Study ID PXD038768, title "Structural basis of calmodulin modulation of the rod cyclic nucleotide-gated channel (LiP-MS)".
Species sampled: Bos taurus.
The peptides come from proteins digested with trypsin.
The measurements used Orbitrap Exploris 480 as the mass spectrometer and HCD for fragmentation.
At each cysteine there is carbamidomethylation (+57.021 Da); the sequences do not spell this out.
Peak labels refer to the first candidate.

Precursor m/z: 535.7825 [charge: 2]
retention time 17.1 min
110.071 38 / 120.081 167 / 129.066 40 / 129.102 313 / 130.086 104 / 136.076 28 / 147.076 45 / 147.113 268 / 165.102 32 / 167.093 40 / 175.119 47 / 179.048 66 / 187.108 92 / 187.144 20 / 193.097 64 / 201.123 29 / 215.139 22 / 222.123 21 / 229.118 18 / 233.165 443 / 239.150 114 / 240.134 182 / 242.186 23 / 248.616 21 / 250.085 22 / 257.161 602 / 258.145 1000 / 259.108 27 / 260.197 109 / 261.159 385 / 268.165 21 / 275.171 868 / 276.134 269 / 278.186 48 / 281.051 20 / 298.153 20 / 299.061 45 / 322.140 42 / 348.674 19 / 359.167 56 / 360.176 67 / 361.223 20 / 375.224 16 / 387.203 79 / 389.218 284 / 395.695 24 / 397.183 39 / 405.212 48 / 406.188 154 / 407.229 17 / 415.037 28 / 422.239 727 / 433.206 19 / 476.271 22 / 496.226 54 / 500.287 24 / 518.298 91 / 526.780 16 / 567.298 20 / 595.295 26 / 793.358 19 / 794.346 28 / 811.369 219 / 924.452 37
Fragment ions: y(1) +K (147.113) | y(2) +L (260.197) | y(3) +D (375.224) | y(4) +T (476.271) | b(3) +RSD (359.167) | b(4) +H (496.226) | b(4) 2+ (248.616) | b(5) +V (595.295) | b(5) 2+ (298.153) | b(6) 2+ +T (348.674) | b(7) +D (811.369) | b(7) 2+ (406.188) | b(8) +L (924.452) | y(1)-H2O (129.102) | y(1)-NH3 (130.086) | y(2)-H2O (242.186) | y(7)-H2O 2+ (405.212) | b(7)-H2O (793.358) | b(7)-NH3 (794.346) | b(7)-H2O 2+ (397.183) | a(5) (567.298) | precursor-H2O 2+ (526.780) | immonium H (110.071)
First choice: RSDHVTDLK
Confidence: 99%
Formula: C44H75N15O16
Precursor error: -1.1 ppm
Explained intensity: 21%
Protein: Protein MGARP (MGARP, A6QLZ1)
Residues the ladder does not order: R1-D3